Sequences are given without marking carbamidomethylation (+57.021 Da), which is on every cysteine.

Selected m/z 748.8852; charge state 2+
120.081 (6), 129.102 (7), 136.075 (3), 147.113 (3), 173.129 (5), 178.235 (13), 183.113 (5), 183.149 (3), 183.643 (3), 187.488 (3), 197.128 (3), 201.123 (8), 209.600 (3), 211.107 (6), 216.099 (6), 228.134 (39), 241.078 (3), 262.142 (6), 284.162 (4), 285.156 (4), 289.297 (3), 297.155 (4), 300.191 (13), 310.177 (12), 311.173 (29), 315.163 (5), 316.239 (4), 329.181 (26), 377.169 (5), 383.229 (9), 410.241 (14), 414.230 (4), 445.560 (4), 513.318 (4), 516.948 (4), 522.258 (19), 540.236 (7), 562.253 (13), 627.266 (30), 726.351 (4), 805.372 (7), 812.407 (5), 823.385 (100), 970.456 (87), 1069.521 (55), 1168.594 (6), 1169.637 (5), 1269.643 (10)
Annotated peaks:
y1 +K: 147.113
y2 +D: 262.142
y3 +N(deam): 377.169
y4 +Y: 540.236
y5 +S: 627.266
y7 +PV: 823.385
y8 +F: 970.456
y9 +V: 1069.521
y10 +V: 1168.594
y11 +T: 1269.643
b2 +LN: 228.134
b3 +T: 329.181
y1-H2O: 129.102
y7-H2O: 805.372
b2-NH3: 211.107
b3-H2O: 311.173
b4-H2O: 410.241
internal TV-CO: 173.129
internal TV-H2O: 183.113
internal PV: 197.128
internal TV: 201.123
internal NT: 216.099
internal PVS: 284.162
internal TVV: 300.191
internal PVSYN(deam): 562.253
immonium F: 120.081
immonium Y: 136.075
Best match: LNTVVFPVSYN(deam)DK
Confidence: near certain
Molecular formula: C69H105N15O22
Calculated mass: 1495.7559 Da
Error: -0.0 ppm
Bond coverage: 10 of 12
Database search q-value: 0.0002
Order taken from the database: L1-N2, P7-V8

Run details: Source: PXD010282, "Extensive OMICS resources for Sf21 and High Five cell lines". Species in the dataset: Spodoptera frugiperda and Trichoplusia ni. Sample conditions: strain: High Five; material: cells; extract: tryptic peptides, high pH reversed-phase prefractionated; method: MaxQuant Andromeda peak list, HCD FTMS. The digestion used trypsin. The peak lists were processed by MaxQuant, which moves fragments of known charge to their 1+ m/z.